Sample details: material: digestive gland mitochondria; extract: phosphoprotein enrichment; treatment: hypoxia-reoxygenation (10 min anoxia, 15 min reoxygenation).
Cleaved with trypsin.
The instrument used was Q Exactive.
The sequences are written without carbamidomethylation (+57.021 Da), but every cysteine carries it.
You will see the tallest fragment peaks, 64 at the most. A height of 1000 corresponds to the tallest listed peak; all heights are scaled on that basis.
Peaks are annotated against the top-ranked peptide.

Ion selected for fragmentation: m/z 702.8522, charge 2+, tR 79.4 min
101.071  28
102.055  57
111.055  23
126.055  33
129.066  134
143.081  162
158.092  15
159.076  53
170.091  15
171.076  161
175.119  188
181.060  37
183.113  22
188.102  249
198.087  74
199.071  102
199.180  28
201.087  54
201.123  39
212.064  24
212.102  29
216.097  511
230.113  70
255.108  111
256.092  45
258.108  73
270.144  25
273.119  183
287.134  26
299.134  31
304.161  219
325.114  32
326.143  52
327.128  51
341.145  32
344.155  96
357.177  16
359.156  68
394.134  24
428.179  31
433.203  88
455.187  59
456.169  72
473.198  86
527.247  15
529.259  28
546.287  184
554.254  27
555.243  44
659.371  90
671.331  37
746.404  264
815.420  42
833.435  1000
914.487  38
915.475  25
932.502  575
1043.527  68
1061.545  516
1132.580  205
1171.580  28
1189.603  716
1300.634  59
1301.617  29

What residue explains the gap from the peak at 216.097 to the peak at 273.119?
The residue matching the gap of 57.022 is glycine (G), residue mass 57.021.

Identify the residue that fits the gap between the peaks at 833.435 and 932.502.
The spacing comes out at 99.067. That corresponds to valine (V), residue mass 99.068.

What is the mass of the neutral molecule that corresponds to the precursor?
Multiplying (m/z − 1.00728) by 2 gives a neutral mass of 1403.690 Da.

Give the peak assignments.
101.071 -> internal-GA-CO | 102.055 -> imm E | 129.066 -> internal-GA | 158.092 -> y1-NH3+ | 159.076 -> internal-TG | 175.119 -> y1+ | 183.113 -> internal-SI-H2O | 188.102 -> a2+ | 198.087 -> b2-H2O+ | 199.071 -> b2-NH3+ | 201.087 -> internal-AE | 201.123 -> internal-SI | 212.102 -> internal-TGA-H2O | 216.097 -> b2+ | 230.113 -> internal-TGA | 255.108 -> b3-H2O+ | 256.092 -> b3-NH3+ | 258.108 -> internal-GAE | 273.119 -> b3+ | 287.134 -> y2-NH3+ | 304.161 -> y2+ | 326.143 -> b4-H2O+ | 327.128 -> b4-NH3+ | 344.155 -> b4+ | 357.177 -> internal-GAEV | 359.156 -> internal-TGAE | 433.203 -> y3+ | 455.187 -> b5-H2O+ | 456.169 -> b5-NH3+ | 473.198 -> b5+ | 529.259 -> y4-NH3+ | 546.287 -> y4+ | 554.254 -> b6-H2O+ | 555.243 -> b6-NH3+ | 659.371 -> y5+ | 746.404 -> y6+ | 815.420 -> y7-H2O+ | 833.435 -> y7+ | 914.487 -> y8-H2O+ | 915.475 -> y8-NH3+ | 932.502 -> y8+ | 1043.527 -> y9-H2O+ | 1061.545 -> y9+ | 1132.580 -> y10+ | 1189.603 -> y11+

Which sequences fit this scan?
NTGAEVSSILEER
Posterior probability: 0.99

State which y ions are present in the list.
y1, y2, y3, y4, y5, y6, y7, y8, y9, y10 and y11.